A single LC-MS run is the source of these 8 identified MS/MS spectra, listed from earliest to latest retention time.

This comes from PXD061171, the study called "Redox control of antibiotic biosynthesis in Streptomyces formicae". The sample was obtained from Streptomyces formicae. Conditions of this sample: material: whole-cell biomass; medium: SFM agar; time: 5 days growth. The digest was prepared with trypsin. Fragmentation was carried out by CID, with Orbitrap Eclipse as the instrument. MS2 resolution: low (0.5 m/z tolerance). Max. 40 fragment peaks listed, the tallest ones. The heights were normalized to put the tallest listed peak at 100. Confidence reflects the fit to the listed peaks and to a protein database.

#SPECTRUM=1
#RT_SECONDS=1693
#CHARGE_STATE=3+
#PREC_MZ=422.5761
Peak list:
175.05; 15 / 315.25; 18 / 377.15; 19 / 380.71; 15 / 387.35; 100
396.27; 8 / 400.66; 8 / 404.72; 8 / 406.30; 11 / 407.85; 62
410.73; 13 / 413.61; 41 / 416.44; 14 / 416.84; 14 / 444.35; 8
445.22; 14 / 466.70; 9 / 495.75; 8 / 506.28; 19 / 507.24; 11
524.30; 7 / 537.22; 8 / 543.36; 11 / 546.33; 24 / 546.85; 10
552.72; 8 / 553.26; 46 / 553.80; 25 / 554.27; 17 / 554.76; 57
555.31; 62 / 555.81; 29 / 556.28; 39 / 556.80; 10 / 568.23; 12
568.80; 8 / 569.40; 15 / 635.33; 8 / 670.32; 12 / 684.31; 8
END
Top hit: [+304.2071]-RVAEETTR [firm]
Calculated mass: 1264.7060 Da | Order not fixed by the main ion series: R1-A3
Labelled peaks:
m/z 546.33: b7^2
m/z 377.15: y3
m/z 506.28: y4
m/z 380.71: b4^2
m/z 175.05: y1
m/z 416.84: parent-H2O^3
m/z 445.22: b5^2
m/z 543.36: b2-NH3
m/z 495.75: b6^2
m/z 635.33: y5

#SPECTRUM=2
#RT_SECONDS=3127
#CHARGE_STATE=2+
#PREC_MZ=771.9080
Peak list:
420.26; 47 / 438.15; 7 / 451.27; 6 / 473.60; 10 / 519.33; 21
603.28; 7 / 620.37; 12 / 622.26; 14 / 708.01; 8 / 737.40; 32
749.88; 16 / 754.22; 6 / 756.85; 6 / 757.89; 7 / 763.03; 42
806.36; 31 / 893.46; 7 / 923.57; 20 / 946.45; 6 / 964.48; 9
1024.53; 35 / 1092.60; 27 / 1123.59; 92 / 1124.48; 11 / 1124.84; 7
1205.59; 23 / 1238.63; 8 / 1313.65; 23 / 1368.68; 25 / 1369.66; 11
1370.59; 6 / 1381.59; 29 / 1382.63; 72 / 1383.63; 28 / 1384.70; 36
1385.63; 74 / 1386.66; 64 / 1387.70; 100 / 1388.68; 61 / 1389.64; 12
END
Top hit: [+304.2071]-DVTGESAQLYR [firm]
Calculated mass: 1541.8010 Da | Order not fixed by the main ion series: G4-E5
Labelled peaks:
m/z 1123.59: y10
m/z 420.26: b1
m/z 763.03: parent-H2O^2
m/z 1024.53: y9
m/z 737.40: y6
m/z 806.36: b5
m/z 1092.60: b8
m/z 1368.68: b10
m/z 1205.59: b9
m/z 519.33: b2
m/z 923.57: y8
m/z 620.37: b3
m/z 1124.48: y10 isotope
m/z 1369.66: b10 isotope
m/z 964.48: b7
m/z 893.46: b6
m/z 451.27: y3
m/z 946.45: b7-H2O

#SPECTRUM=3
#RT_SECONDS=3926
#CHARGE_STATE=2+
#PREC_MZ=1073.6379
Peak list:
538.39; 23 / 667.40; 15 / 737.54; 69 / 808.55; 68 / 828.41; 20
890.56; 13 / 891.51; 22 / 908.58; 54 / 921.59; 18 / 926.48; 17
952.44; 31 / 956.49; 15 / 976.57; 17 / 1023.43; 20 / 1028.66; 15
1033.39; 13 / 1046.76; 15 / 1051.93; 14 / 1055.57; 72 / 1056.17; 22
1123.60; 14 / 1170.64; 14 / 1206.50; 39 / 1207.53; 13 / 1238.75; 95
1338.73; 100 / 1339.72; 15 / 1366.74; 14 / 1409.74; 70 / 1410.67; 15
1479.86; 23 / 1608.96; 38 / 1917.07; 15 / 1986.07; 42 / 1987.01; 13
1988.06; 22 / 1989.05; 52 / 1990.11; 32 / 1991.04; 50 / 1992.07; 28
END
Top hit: [+304.2071]-K[+304.2071]APAFDQLESK[+304.2071] [firm]
Calculated mass: 2145.2615 Da | Order not fixed by the main ion series: P3-A4, S10-K11
Labelled peaks:
m/z 1338.73: y9
m/z 1238.75: b6
m/z 1409.74: y10
m/z 737.54: b1
m/z 808.55: b2
m/z 908.58: y5
m/z 1608.96: b9
m/z 538.39: y2
m/z 1479.86: b8
m/z 891.51: y5-NH3
m/z 1023.43: y6
m/z 976.57: b4
m/z 1410.67: y10 isotope
m/z 667.40: y3
m/z 1339.72: y9 isotope
m/z 1366.74: b7
m/z 1123.60: b5
m/z 1170.64: y7
m/z 890.56: y5-H2O

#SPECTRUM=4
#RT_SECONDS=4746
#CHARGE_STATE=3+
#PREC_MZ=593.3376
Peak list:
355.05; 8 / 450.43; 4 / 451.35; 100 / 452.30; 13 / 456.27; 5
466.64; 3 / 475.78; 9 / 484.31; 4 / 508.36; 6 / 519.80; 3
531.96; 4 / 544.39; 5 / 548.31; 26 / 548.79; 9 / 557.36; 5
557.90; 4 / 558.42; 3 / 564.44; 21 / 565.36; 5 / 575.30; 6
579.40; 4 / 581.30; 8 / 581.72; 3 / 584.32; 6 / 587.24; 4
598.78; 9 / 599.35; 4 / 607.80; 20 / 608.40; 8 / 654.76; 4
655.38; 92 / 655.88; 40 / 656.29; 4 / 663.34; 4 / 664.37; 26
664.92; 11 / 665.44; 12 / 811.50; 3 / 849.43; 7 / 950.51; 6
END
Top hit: [+304.2071]-DATAWTYTLK[+304.2071] [firm]
Calculated mass: 1776.9907 Da | Order not fixed by the main ion series: D1-A4
Labelled peaks:
m/z 451.35: y1
m/z 655.38: b9-H2O^2
m/z 548.31: b7-H2O^2
m/z 664.37: b9^2
m/z 564.44: y2
m/z 607.80: b8^2
m/z 452.30: y1 isotope
m/z 665.44: y3
m/z 598.78: b8-H2O^2
m/z 475.78: b6^2
m/z 849.43: b5
m/z 950.51: b6
m/z 565.36: y2 isotope
m/z 557.36: b7^2
m/z 663.34: b4
m/z 811.50: y4-NH3

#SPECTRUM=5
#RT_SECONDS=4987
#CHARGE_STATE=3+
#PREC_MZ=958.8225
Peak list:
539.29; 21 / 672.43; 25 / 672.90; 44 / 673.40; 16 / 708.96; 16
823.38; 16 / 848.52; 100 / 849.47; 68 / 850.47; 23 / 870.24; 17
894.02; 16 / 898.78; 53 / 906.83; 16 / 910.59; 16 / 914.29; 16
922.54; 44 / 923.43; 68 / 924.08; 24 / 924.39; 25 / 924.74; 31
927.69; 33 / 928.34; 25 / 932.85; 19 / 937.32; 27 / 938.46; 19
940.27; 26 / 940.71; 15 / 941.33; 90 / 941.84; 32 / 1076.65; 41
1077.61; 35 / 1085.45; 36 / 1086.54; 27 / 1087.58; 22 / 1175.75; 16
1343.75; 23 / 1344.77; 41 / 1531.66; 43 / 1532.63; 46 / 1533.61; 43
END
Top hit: [+304.2071]-TLSGC[+57.0215]VYGNC[+57.0215]DPAVDLPVLAGHVR [good]
Calculated mass: 2873.4489 Da | Order not fixed by the main ion series: T1-C5, G8-C10, P12-A13, D15-L16, P17-L19, A20-R24
Labelled peaks:
m/z 848.52: y8
m/z 849.47: y8 isotope
m/z 1532.63: b11 isotope
m/z 922.54: b6
m/z 1531.66: b11
m/z 1076.65: y10
m/z 1085.45: b7
m/z 1077.61: y10 isotope
m/z 1086.54: b7 isotope
m/z 672.43: y13^2
m/z 1343.75: y13
m/z 539.29: y5
m/z 823.38: b5
m/z 708.96: b10^2
m/z 1175.75: y11

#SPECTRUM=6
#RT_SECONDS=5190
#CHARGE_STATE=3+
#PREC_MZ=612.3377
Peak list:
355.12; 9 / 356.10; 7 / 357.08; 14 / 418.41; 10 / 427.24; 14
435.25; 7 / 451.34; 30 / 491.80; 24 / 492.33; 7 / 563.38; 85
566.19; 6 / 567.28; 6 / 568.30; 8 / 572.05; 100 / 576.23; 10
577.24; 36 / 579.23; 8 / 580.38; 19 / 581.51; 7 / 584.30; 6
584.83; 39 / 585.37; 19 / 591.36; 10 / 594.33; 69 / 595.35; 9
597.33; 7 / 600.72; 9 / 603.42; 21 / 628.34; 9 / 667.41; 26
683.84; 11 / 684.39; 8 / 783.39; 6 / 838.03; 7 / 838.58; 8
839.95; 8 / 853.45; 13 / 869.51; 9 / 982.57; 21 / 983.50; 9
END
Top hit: [+304.2071]-YSQWLWSEK[+304.2071] [firm]
Calculated mass: 1833.9911 Da | Order not fixed by the main ion series: Y1-Q3
Labelled peaks:
m/z 563.38: y2-NH3
m/z 584.83: b6^2
m/z 577.24: y6^2
m/z 451.34: y1
m/z 667.41: y3
m/z 491.80: b5^2
m/z 982.57: b5
m/z 580.38: y2
m/z 427.24: y4^2
m/z 853.45: y4
m/z 418.41: y4-H2O^2
m/z 869.51: b4
m/z 983.50: b5 isotope
m/z 628.34: b7^2
m/z 435.25: b4^2
m/z 581.51: y2 isotope

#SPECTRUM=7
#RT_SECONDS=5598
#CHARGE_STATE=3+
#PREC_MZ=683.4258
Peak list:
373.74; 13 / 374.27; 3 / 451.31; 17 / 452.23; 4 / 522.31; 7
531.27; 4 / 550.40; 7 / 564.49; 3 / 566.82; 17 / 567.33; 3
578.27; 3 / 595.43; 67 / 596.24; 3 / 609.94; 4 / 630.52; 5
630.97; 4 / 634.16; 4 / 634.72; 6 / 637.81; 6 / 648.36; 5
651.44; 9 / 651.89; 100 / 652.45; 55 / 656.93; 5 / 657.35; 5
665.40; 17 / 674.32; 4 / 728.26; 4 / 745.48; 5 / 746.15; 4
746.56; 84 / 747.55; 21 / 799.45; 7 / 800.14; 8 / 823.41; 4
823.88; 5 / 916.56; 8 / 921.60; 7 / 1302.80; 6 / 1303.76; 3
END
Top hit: [+304.2071]-TALDALTAAGIPVVK[+304.2071] [good]
Calculated mass: 2047.2538 Da | Order not fixed by the main ion series: T1-A8, P12-V13
Labelled peaks:
m/z 651.89: b11^2
m/z 746.56: y4
m/z 595.43: b10^2
m/z 747.55: y4 isotope
m/z 451.31: y1
m/z 566.82: b9^2
m/z 373.74: y4^2
m/z 916.56: y6
m/z 799.45: b14^2
m/z 550.40: y2
m/z 522.31: b8-H2O^2
m/z 1302.80: b11
m/z 452.23: y1 isotope
m/z 531.27: b8^2
m/z 1303.76: b11 isotope

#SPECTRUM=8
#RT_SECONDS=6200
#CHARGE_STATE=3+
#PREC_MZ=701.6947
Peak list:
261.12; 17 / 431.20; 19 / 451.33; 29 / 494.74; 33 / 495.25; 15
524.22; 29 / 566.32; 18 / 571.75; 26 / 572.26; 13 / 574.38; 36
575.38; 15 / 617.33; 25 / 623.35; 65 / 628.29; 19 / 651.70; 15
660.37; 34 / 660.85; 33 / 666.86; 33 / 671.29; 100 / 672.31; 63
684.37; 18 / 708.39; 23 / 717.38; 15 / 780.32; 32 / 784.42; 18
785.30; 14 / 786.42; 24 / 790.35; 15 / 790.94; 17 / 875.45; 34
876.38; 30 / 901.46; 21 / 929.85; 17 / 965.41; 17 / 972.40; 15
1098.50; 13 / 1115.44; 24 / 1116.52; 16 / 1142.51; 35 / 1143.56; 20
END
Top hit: [+304.2071]-AVVWDIDDTIFDYAR [firm]
Calculated mass: 2102.0645 Da | Order not fixed by the main ion series: A1-V3, W4-D5, D7-T9, D12-Y13
Labelled peaks:
m/z 671.29: y5
m/z 574.38: b3
m/z 875.45: b5
m/z 660.37: b9^2
m/z 494.74: b6^2
m/z 524.22: y4
m/z 1115.44: y9
m/z 784.42: y6
m/z 965.41: b14^2
m/z 929.85: b13^2
m/z 1116.52: y9 isotope
m/z 790.35: b11^2
m/z 717.38: b10^2
m/z 575.38: b3 isotope